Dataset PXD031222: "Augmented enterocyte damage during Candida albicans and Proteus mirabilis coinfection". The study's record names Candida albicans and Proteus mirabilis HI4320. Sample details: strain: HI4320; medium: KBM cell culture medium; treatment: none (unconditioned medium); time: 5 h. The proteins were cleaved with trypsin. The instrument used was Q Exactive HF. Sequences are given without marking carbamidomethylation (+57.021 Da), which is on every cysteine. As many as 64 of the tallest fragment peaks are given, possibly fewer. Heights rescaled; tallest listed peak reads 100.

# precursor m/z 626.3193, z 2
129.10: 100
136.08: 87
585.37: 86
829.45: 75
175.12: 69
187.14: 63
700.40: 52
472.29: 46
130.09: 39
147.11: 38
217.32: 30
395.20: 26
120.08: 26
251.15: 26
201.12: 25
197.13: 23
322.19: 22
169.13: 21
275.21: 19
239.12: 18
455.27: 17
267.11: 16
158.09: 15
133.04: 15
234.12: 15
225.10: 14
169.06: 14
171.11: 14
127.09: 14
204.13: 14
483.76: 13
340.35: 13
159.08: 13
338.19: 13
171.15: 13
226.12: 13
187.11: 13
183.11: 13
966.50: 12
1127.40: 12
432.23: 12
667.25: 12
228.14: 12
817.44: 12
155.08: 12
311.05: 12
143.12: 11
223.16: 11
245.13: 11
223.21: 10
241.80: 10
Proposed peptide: GDLHEDLPSIR
Confidence: 99%
Not ruled out: n/a
Precursor error: -1.2 ppm | Bonds covered: 6 of 10 | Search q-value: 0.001 | Residues whose order the peaks leave open: G1-L3, P8-I10
Peak assignments:
  585.37 y5
  829.45 y7
  175.12 y1
  700.40 y6
  472.29 y4
  455.27 y4-17
  158.09 y1-17
  483.76 y8^2+
  966.50 y8